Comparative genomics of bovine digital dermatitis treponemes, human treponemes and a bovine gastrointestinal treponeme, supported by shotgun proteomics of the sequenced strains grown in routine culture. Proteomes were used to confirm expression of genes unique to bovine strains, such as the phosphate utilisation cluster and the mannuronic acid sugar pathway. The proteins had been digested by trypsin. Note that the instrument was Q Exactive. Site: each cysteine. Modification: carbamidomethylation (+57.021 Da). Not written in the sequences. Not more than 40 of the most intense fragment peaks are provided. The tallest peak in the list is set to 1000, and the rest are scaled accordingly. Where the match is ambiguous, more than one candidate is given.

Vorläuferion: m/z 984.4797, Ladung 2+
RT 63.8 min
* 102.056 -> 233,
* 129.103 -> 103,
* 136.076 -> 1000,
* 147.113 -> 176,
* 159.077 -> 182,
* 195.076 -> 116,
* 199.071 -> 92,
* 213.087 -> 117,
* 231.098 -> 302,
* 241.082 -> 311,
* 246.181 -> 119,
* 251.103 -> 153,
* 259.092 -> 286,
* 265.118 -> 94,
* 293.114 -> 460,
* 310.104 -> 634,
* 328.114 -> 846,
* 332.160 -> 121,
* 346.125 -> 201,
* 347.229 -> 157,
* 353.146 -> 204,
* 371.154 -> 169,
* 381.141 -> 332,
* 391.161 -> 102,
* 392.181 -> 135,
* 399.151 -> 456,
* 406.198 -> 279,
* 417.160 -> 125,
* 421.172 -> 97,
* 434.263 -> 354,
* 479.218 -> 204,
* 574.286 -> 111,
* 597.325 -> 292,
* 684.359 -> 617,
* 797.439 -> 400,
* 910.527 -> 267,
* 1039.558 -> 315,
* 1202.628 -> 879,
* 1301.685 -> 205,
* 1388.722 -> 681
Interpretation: EESAYSVYEIISYSTVK
Confidence in the match: confident
PTMs: none
Formula: C89H134N18O32
Monoisotopic mass: 1966.9412 Da
Bond coverage: 15 of 16
Protein match: Uncharacterized protein (TPE_2369, S6A1Q5)
Location: 32-48
What each peak is:
102.056  a(1)+
129.103  y(1)-H2O+
136.076  Y immonium
147.113  y(1)+
159.077  internal SA
231.098  a(2)+
241.082  b(2)-H2O+
246.181  y(2)+
251.103  internal YS
259.092  b(2)+
265.118  internal YE-CO
293.114  internal YE
328.114  b(3)-H2O+
346.125  b(3)+
347.229  y(3)+
392.181  internal VYE
399.151  b(4)-H2O+
406.198  internal YEI
417.160  b(4)+
434.263  y(4)+
597.325  y(5)+
684.359  y(6)+
797.439  y(7)+
910.527  y(8)+
1039.558  y(9)+
1202.628  y(10)+
1301.685  y(11)+
1388.722  y(12)+